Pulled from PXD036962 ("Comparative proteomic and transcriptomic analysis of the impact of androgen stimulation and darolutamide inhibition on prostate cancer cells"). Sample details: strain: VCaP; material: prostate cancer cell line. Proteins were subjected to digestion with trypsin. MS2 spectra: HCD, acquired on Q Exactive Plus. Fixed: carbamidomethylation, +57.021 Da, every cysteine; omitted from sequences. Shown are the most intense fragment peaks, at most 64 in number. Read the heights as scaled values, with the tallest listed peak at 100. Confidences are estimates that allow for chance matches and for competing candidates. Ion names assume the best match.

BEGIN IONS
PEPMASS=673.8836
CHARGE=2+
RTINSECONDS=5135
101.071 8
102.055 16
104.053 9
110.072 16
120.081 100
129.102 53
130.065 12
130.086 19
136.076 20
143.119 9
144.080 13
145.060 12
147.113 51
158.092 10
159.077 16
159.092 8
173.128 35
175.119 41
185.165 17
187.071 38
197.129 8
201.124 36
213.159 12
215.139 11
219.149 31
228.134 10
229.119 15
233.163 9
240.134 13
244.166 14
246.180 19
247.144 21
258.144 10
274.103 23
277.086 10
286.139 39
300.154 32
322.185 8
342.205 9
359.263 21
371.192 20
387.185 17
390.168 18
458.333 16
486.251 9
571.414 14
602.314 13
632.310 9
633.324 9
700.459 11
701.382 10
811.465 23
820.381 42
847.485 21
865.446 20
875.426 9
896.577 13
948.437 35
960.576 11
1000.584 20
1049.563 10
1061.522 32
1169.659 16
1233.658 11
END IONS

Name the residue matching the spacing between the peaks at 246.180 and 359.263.
The spacing of 113.083 matches leucine or isoleucine (L/I), whose residue mass is 113.084.

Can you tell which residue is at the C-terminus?
It is lysine (K).

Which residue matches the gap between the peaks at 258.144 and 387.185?
The gap is 129.041, which matches glutamate (E), residue mass 129.043.

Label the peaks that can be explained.
y1 +K	147.11
y2 +V	246.18
y3 +L	359.26
y4 +V	458.33
y5 +L	571.41
y6 +E	700.46
y7 +M[Oxidation]	847.49
y8 +I	960.58
y11 +SGE	1233.66
b2 +IS	201.12
b3 +G	258.14
b4 +E	387.19
y1-H2O	129.10
y1-NH3	130.09
y8-CH4SO	896.58
b3-H2O	240.13
a2	173.13
int SGE	274.10
int GEI	300.15
int EIM[Oxidation]	390.17
imm. E	102.06
imm. M	104.05

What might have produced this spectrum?
ISGEIM[Oxidation]ELVLVK
Confidence: near certain
Further peaks fit a co-eluting peptide: DAVLQGMFYFR, charge 2, m/z 673.83; its peaks: y1 175.12, b2 187.07, b3 286.14, y2 322.19, y6 820.38, y7 948.44, y8 1061.52